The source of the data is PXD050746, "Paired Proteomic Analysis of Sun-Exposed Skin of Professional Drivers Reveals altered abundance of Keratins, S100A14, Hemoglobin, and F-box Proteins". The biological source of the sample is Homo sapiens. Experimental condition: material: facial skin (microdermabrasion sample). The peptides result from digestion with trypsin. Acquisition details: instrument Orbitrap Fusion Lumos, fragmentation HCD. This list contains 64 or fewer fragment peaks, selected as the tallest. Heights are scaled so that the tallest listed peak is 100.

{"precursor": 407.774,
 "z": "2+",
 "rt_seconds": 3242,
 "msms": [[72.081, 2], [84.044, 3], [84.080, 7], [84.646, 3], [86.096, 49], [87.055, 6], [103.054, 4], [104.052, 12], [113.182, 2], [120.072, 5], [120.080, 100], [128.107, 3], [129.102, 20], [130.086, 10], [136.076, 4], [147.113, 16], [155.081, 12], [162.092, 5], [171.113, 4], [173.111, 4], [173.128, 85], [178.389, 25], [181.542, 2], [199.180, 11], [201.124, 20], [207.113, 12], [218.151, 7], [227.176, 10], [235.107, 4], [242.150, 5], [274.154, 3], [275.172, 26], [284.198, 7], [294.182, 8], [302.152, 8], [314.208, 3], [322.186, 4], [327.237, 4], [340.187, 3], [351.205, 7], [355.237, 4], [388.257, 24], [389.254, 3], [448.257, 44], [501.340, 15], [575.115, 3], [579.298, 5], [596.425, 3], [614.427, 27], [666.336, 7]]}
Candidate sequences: {"TVLLLQK": "65%", "LSIILQK": "10%", "anything else": "25%"}
More than one sequence is compatible with the scan.
Matched peaks for the first candidate: 147.11 y(1); 275.17 y(2); 388.26 y(3); 501.34 y(4); 614.43 y(5); 201.12 b(2); 314.21 b(3); 129.10 y(1)-H2O; 130.09 y(1)-NH3; 173.13 a(2); 199.18 internal LL-CO; 227.18 internal LL; 242.15 internal LQ; 355.24 internal LLQ; 72.08 V immonium; 84.04 Q-NH3 immonium; 84.08 K-NH3 immonium; 86.10 L/I immonium